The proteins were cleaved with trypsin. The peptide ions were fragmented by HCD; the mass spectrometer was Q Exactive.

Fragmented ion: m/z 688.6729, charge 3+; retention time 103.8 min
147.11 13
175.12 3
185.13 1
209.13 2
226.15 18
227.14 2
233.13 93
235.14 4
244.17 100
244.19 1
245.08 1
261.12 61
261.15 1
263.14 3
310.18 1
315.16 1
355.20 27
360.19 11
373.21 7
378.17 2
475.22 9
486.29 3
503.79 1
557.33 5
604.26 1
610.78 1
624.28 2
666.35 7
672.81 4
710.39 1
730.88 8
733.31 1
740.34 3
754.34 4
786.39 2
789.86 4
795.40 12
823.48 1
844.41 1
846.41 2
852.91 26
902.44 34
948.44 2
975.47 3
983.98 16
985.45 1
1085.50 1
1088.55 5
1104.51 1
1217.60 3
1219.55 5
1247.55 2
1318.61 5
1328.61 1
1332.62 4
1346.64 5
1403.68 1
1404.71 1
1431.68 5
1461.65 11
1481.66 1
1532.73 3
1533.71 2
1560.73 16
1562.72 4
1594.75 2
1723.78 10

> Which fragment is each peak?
{"y1 +K": 147.11, "y2 +P": 244.17, "y3 +E": 373.21, "y4 +I": 486.29, "y5 +A": 557.33, "y12(2+)": 666.35, "y13(2+) +E": 730.88, "y14(2+) +E": 795.40, "y15(2+) +D": 852.91, "y16(2+) +V": 902.44, "y17(2+) +Y": 983.98, "b2 +PY": 261.12, "b3 +V": 360.19, "b4 +D": 475.22, "b5 +E": 604.26, "b6 +E": 733.31, "b12(2+)": 672.81, "b13(2+) +Y": 754.34, "b14(2+) +A": 789.86, "b15(2+) +I": 846.41, "y2-H2O": 226.15, "y2-NH3": 227.14, "y3-H2O": 355.20, "y14-H2O(2+)": 786.39, "y17-NH3(2+)": 975.47, "a2": 233.13, "AI internal": 185.13, "YV-CO internal": 235.14, "DE internal": 245.08, "YV internal": 263.14, "YVD internal": 378.17}

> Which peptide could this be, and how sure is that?
PYVDEEGGRLNNYAIEPK (very strong)

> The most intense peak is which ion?
The signal at m/z 244.17 corresponds to y2, namely the last 2 residues (PK), charge 1+.